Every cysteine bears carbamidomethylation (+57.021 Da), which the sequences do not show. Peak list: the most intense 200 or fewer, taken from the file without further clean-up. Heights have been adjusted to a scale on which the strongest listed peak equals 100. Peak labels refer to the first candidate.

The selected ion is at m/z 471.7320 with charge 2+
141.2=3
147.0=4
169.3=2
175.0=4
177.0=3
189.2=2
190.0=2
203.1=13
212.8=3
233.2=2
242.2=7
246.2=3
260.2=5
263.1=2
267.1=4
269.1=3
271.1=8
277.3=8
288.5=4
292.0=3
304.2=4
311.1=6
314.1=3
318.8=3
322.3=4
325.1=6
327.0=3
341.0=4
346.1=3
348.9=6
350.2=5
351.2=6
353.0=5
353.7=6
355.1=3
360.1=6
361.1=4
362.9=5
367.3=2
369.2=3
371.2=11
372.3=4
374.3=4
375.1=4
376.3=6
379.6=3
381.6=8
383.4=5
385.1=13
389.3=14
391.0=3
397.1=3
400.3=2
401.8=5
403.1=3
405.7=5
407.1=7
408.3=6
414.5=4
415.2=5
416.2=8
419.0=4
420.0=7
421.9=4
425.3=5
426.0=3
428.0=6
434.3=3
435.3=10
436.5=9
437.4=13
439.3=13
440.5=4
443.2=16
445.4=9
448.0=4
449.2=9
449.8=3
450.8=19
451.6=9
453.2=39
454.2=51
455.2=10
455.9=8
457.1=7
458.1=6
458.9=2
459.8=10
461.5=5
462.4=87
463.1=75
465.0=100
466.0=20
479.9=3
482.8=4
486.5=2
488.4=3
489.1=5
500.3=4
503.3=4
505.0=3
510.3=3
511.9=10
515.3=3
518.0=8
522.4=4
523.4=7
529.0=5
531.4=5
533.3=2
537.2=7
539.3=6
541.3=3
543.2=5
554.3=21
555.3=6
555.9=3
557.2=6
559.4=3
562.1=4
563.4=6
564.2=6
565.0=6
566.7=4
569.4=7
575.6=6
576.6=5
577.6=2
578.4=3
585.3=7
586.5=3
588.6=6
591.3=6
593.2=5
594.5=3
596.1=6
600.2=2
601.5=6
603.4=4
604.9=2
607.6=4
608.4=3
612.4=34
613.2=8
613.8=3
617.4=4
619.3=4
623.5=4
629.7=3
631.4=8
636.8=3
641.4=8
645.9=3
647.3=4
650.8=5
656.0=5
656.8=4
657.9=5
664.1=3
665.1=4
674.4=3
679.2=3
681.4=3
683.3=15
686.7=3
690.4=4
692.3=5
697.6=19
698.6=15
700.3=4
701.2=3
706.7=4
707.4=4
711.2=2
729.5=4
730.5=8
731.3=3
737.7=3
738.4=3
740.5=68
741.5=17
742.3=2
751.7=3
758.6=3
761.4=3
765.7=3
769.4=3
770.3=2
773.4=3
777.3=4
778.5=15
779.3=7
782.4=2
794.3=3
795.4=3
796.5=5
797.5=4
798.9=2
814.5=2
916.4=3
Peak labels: 203.1 [b2], 371.2 [b4-H2O], 372.3 [b4-H2O isotope], 389.3 [y3-H2O or b4], 462.4 [precursor-H2O²⁺], 554.3 [y4], 555.3 [y4 isotope], 683.3 [b6 or y5], 740.5 [y6], 741.5 [y6 isotope]
Call: DSGEFFLK
Certainty: very likely
Monoisotopic mass: 941.4494 Da
Mass error: -0.0 ppm
Matched intensity: 17%
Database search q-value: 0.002
From protein: Lipoxygenase (KP509_25G030300, A0A8T2RQ01)
Species: Ceratopteris richardii
Neutral mass: 941.449 Da
Stretches of unproven order: D1-S2, G3-E4, F5-K8

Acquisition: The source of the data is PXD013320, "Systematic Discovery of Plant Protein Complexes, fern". Derived from Ceratopteris richardii. Peptides were generated by digestion with trypsin. The instrument in this experiment was Orbitrap Fusion. Fragment tolerance: 0.5 m/z.